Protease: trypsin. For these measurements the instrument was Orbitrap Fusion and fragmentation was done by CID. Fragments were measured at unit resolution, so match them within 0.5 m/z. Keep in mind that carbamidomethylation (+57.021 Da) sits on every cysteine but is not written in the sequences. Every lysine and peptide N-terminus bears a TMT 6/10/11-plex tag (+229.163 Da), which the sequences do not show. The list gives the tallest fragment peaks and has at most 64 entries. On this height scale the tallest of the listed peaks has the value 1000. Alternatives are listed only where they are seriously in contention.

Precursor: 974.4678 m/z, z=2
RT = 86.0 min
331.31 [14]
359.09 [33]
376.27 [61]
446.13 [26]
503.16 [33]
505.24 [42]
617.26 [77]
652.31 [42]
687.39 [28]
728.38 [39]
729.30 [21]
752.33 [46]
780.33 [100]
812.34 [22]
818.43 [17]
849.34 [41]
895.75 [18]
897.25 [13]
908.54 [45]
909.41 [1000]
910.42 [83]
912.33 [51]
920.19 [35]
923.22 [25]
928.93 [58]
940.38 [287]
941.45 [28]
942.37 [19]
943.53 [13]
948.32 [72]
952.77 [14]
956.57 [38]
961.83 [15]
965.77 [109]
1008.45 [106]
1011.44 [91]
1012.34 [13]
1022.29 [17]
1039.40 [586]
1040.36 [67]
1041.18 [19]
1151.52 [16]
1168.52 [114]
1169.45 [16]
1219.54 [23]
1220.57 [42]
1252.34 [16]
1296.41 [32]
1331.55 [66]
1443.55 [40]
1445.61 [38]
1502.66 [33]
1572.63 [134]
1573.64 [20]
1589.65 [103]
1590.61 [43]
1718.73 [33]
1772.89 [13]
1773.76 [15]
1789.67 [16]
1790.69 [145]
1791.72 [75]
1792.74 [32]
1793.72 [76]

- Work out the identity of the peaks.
  376.27 y1, 505.24 y2, 652.31 y3, 812.34 y4, 909.41 y5, 1008.45 y6, 1168.52 y7, 1331.55 y8, 1445.61 y9, 1502.66 y10, 1589.65 y11, 359.09 b1, 446.13 b2, 503.16 b3, 617.26 b4, 780.33 b5, 940.38 b6, 1039.40 b7, 1296.41 b9, 1443.55 b10, 1572.63 b11, 1151.52 y7-NH3, 923.22 b6-NH3, 752.33 a5, 912.33 a6, 1011.44 a7, 910.42 y5 M+1, 941.45 b6 M+1, 1040.36 b7 M+1, 1169.45 y7 M+1, 1573.64 b11 M+1, 1590.61 y11 M+1

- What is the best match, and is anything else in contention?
  1) ESGNYCVPCFEK (confident, 99%)